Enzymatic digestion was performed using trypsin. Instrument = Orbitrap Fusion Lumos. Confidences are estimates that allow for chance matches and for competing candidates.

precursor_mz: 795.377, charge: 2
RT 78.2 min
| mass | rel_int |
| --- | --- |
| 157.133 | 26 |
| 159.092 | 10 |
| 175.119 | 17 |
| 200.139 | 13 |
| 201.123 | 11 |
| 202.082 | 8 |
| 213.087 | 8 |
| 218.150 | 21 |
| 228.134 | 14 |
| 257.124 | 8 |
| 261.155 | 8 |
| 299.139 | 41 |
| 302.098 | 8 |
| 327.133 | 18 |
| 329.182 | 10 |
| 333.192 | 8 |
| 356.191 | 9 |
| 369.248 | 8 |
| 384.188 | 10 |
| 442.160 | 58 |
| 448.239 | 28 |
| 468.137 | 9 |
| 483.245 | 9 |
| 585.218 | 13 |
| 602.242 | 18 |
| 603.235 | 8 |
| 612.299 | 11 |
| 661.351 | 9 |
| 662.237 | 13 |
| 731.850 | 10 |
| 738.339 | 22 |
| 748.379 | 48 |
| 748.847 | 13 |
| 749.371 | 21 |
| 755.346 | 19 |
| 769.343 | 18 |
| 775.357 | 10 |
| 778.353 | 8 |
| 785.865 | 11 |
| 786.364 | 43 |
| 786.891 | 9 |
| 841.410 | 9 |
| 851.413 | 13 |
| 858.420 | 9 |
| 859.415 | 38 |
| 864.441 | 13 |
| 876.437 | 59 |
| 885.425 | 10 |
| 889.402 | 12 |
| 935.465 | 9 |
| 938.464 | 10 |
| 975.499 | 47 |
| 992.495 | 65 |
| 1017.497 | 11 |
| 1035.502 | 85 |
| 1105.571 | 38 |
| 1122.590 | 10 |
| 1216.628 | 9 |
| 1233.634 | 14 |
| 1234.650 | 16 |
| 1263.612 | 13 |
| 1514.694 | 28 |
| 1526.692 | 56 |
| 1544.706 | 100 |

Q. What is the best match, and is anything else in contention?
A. YYDLPSLGQEYNK
Est. probability: 99%
Close rivals: none in contention

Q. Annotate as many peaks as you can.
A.
m/z 261.155: y2
m/z 299.139: a2
m/z 327.133: b2
m/z 442.160: b3
m/z 612.299: int. PSLGQE
m/z 738.339: y6
m/z 786.364: p-H2O^2+
m/z 851.413: y7
m/z 938.464: y8
m/z 1017.497: y9-H2O
m/z 1035.502: y9
m/z 1263.612: y11

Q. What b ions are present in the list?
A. b2 and b3.

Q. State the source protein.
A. Aconitase/3-isopropylmalate dehydratase large subunit alpha/beta/alpha domain-containing protein (g.43138, A0A1B6F9A5, Cuerna arida), residues 23 to 35.